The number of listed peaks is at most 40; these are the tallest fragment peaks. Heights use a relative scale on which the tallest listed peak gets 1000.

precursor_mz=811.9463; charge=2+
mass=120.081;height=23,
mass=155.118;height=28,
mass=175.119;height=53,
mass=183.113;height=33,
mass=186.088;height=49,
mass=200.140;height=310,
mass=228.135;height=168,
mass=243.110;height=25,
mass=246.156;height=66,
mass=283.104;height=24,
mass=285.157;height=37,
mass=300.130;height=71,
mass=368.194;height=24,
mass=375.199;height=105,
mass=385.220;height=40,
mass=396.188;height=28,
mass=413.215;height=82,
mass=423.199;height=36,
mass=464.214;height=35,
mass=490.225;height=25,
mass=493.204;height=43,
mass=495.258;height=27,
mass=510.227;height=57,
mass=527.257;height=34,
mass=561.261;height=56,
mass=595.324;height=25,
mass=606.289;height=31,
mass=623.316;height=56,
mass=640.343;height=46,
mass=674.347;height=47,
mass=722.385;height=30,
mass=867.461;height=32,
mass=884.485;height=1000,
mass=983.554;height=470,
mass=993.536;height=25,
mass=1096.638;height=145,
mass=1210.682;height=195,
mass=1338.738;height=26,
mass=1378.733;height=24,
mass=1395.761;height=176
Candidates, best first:
1. NIGQNIVPIIADEAR: 0.99
Modifications: none; Share of listed intensity explained: 91%; Protein: Pyruvate dehydrogenase E1 component (VC_2414, Q9KPF4); Location: 511-525; Residues whose order the peaks leave open: N1-I2, P8-I9
Peak annotations: y1 175.119, y2 246.156, y3 375.199, y4 490.225, y5 561.261, y6 674.347, y8 884.485, y9 983.554, y10 1096.638, y11 1210.682, y12 1338.738, y13 1395.761, b2 228.135, b3 285.157, b4 413.215, b5 527.257, b6 640.343, y8-NH3 867.461, y13-NH3 1378.733, b4-NH3 396.188, b5-NH3 510.227, b6-NH3 623.316, b7-NH3 722.385, a2 200.140, a4 385.220, internal GQ 186.088, internal QN 243.110, internal GQN 300.130

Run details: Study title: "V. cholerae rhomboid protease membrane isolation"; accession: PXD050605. The biological source of the sample is Vibrio cholerae O1 biovar El Tor str. N16961. The sample: strain: N16961; material: membrane fraction; fraction: gel band 10. Protease used: trypsin. Data acquired on Orbitrap Fusion Lumos.